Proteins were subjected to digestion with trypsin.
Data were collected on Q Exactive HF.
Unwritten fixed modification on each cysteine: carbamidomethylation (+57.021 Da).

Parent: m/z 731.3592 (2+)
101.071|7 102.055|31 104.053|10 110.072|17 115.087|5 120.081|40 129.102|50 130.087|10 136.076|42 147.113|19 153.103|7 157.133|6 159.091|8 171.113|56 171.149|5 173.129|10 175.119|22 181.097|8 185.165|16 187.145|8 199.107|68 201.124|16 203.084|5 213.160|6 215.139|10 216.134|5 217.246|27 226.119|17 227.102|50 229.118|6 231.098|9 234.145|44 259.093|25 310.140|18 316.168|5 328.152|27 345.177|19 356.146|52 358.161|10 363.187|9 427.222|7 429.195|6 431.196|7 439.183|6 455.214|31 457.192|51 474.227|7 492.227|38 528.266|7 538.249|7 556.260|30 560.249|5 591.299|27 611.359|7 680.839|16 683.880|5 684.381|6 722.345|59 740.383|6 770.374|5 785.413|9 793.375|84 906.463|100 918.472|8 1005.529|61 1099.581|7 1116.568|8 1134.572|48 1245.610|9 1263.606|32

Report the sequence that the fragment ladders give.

Converting the precursor at m/z 731.3592 (2+) to neutral mass gives 1460.704 Da.

Reading the y ions from the C-terminus, with water plus a proton (19.018) as the start:
y1 147.113: +128.095 = K
y2 234.145: +87.032 = S
y3 363.187: +129.042 = E
y4 492.227: +129.040 = E
y5 591.299: +99.072 = V
y6 722.345: +131.046 = M
y7 793.375: +71.030 = A
y8 906.463: +113.088 = L/I
y9 1005.529: +99.066 = V
y10 1134.572: +129.043 = E
y11 1263.606: +129.034 = E
The last y ion falls 198.11 short of MH+, which corresponds to tentatively P + T, order unknown

From a start of one proton (1.007), the b ions read from the N-terminal end:
b2 199.107: +198.100 = tentatively P + T, order unknown
b3 328.152: +129.045 = E
b4 457.192: +129.040 = E
b5 556.260: +99.068 = V
b7 740.383: +184.123 = tentatively A + L/I, order unknown

Sequence with mass gaps: <gap 198.100>EEVLAMVEESK. Leu and Ile weigh the same, so both are written L.

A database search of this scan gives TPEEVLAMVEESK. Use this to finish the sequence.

- TP: calculated 198.100, observed 198.100
Whole peptide: calculated 1460.707 Da, measured 1460.704.

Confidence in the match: confident, 99%
Fragment matches: 147.113 is y1, 234.145 is y2, 363.187 is y3, 492.227 is y4, 591.299 is y5, 722.345 is y6, 793.375 is y7, 906.463 is y8, 1005.529 is y9, 1134.572 is y10, 1263.606 is y11, 680.839 is y12 2+, 199.107 is b2, 328.152 is b3, 457.192 is b4, 556.260 is b5, 740.383 is b7, 129.102 is y1-H2O, 130.087 is y1-NH3, 216.134 is y2-H2O, 345.177 is y3-H2O, 474.227 is y4-H2O, 1116.568 is y10-H2O, 1245.610 is y11-H2O, 181.097 is b2-H2O, 310.140 is b3-H2O, 439.183 is b4-H2O, 538.249 is b5-H2O, 171.113 is a2, 429.195 is a4, 528.266 is a5, 185.165 is internal-VL-CO, 201.124 is internal-EV-CO, 203.084 is internal-AM, 213.160 is internal-VL, 227.102 is internal-PE, 229.118 is internal-EV, 231.098 is internal-EE-CO, 259.093 is internal-EE, 316.168 is internal-LAM, 356.146 is internal-PEE, 358.161 is internal-EEV, 431.196 is internal-AMVE, 455.214 is internal-PEEV, 102.055 is imm. E, 104.053 is imm. M